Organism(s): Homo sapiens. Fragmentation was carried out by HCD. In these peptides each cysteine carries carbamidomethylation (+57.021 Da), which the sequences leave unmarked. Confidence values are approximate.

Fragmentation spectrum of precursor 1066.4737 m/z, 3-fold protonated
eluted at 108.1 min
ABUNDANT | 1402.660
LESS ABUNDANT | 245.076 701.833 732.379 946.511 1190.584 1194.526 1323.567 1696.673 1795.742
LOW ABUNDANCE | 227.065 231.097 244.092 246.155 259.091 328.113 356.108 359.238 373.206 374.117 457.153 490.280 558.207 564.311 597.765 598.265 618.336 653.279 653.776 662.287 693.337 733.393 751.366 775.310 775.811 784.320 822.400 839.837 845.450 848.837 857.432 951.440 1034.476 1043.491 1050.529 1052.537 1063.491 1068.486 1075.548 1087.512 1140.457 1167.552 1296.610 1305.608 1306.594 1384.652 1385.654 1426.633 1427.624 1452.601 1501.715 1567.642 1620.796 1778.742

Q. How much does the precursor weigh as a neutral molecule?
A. 3196.399 Da, calculated as (m/z − 1.00728) × 3.

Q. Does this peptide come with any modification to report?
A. No modification to report.

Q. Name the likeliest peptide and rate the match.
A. AILEHEEENEEEDEVPDDETLNQMIAR
Assignment confidence: 99%

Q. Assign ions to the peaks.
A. ED-H2O internal at 227.065; ET internal at 231.097; EN internal at 244.092; ED internal at 245.076; y(2) at 246.155; EE internal at 259.091; PDD internal at 328.113; EED-H2O internal at 356.108; y(3) at 359.238; EED internal at 374.117; PDDE internal at 457.153; y(4) at 490.280; b(5) at 564.311; b(10)^2 at 597.765; b(10)^2 13C at 598.265; y(5) at 618.336; b(11)-H2O^2 at 653.279; b(11)-NH3^2 at 653.776; b(11)^2 at 662.287; y(12)^2 at 701.833; y(6) at 732.379; y(13)^2 at 751.366; b(13)-H2O^2 at 775.310; b(13)-NH3^2 at 775.811; b(13)^2 at 784.320; b(7) at 822.400; b(14)-H2O^2 at 839.837; b(14)^2 at 848.837; y(8) at 946.511; b(8) at 951.440; y(9) at 1075.548; y(10) at 1190.584; b(10) at 1194.526; y(11) at 1305.608; b(11) at 1323.567; y(12)-H2O at 1384.652; y(12) at 1402.660; b(12) at 1452.601; y(13) at 1501.715; b(13) at 1567.642; b(14) at 1696.673; b(15) at 1795.742

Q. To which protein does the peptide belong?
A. SWI/SNF-related matrix-associated actin-dependent regulator of chromatin subfamily A member 2 (SMARCA2, P51531), residues 1219 to 1245.

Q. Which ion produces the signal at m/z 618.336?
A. The signal at m/z 618.336 is annotated y(5): the last 5 residues (QMIAR), charge 1+.

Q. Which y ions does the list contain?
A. y2, y3, y4, y5, y6, y8, y9, y10, y11, y12 and y13.

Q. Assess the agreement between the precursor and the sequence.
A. With a calculated m/z of 1066.4736, the error comes to +0.1 ppm.